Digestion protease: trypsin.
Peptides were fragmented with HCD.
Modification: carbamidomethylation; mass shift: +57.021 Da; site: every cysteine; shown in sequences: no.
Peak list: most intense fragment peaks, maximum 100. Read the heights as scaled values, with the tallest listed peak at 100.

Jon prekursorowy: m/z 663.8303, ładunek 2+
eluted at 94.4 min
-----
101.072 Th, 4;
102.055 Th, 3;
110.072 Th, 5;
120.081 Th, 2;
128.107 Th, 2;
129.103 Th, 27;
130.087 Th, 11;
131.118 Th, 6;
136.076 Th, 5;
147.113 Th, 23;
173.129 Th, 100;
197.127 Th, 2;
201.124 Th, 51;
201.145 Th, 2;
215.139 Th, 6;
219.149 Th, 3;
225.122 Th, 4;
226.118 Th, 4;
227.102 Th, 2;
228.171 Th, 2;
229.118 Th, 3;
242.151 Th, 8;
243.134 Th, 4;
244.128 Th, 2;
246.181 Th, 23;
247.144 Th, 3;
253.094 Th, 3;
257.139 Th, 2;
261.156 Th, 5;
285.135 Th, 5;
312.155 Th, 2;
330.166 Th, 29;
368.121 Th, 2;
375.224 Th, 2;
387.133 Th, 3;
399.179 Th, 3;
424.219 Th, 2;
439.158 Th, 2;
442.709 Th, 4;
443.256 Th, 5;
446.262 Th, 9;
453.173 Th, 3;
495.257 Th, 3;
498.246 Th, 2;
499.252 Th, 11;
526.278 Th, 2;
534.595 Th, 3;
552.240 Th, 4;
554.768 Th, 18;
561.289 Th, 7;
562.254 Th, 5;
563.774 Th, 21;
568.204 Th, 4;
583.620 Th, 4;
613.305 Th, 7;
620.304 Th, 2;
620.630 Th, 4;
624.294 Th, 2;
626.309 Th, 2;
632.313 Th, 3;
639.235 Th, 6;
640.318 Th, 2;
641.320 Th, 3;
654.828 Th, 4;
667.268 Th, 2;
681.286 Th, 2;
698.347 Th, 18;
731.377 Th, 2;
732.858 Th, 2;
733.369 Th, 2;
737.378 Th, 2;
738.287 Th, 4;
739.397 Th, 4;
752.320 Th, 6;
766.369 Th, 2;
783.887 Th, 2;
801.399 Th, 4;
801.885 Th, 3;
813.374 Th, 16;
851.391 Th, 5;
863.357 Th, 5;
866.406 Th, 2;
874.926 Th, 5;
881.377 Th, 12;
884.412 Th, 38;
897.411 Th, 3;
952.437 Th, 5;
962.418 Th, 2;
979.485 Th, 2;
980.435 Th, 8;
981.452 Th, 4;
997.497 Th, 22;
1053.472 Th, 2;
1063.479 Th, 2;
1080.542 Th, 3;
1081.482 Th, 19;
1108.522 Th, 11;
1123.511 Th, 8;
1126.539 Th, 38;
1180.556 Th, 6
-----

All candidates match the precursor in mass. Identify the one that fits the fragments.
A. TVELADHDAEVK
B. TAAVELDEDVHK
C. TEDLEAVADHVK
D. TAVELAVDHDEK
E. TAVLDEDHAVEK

Choose A, TVELADHDAEVK.

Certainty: firm, 99%
Fragment assignments:
imm. E	102.055
imm. H	110.072
y1-H2O	129.103
y1-NH3	130.087
y1	147.113
a2	173.129
b2	201.124
internal EL-CO	215.139
internal EL-H2O	225.122
y2-H2O	228.171
internal VE	229.118
internal EL	243.134
y2	246.181
internal DH	253.094
b3-H2O	312.155
b3	330.166
internal DHD	368.121
y3	375.224
internal ADHD	439.158
y8++	442.709
y4	446.262
internal HDAE	453.173
y9++	499.252
y10-H2O++	554.768
y5	561.289
y10++	563.774
y11++	613.305
p-H2O++	654.828
y6	698.347
b7	766.369
y7	813.374
y8-H2O	866.406
y8	884.412
b9	952.437
y9-H2O	979.485
y9	997.497
b10-H2O	1063.479
b10	1081.482
y10-H2O	1108.522
y10	1126.539
b11	1180.556